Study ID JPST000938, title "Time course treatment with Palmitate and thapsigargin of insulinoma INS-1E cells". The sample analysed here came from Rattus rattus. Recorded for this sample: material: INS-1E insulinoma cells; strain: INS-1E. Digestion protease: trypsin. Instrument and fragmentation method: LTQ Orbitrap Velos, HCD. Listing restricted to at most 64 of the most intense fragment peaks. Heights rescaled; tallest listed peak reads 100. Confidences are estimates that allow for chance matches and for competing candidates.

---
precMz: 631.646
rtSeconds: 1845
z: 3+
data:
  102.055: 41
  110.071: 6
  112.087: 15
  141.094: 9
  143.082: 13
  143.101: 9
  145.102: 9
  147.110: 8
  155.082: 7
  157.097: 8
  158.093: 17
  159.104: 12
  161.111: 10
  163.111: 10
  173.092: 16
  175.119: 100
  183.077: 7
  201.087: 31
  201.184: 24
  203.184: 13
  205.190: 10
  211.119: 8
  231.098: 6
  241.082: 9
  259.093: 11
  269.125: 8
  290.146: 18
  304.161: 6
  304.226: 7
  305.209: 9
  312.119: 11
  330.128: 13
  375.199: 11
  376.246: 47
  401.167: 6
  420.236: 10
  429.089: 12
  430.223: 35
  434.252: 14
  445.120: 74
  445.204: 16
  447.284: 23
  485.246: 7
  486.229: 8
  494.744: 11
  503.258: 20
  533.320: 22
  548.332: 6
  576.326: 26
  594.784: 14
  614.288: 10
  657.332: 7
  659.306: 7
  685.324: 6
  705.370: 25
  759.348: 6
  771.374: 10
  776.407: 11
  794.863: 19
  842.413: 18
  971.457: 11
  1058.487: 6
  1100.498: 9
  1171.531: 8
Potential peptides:
1) (+304.21)-AAEEAEEAREQAER (prob. 0.99)
Elemental formula: C69[13C]7H125N24[15N]O31 | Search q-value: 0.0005 | Neutral mass: 1891.916 Da | Order not fixed by the main ion series: A8-E10
Matched peaks: imm E (102.055), imm R-NH3 (112.087), y1-NH3 (158.093), int. AE-CO (173.092), y1 (175.119), int. AE-H2O (183.077), int. AE (201.087), int. EE-CO (231.098), int. EE-H2O (241.082), int. EE (259.093), y2 (304.161), tag ion (305.209), int. AEE-H2O (312.119), int. AEE (330.128), y3 (375.199), b1 (376.246), int. AEEA (401.167), y7²⁺ (430.223), b2 (447.284), y4-H2O (485.246), y4-NH3 (486.229), y8²⁺ (494.744), y4 (503.258), a3 (548.332), b3 (576.326), y10²⁺ (594.784), y5-H2O (614.288), y11²⁺ (659.306), b4 (705.370), y13²⁺ (759.348), y6-NH3 (771.374), b5 (776.407), y7-NH3 (842.413), y8-NH3 (971.457), y9-NH3 (1100.498), y10-NH3 (1171.531)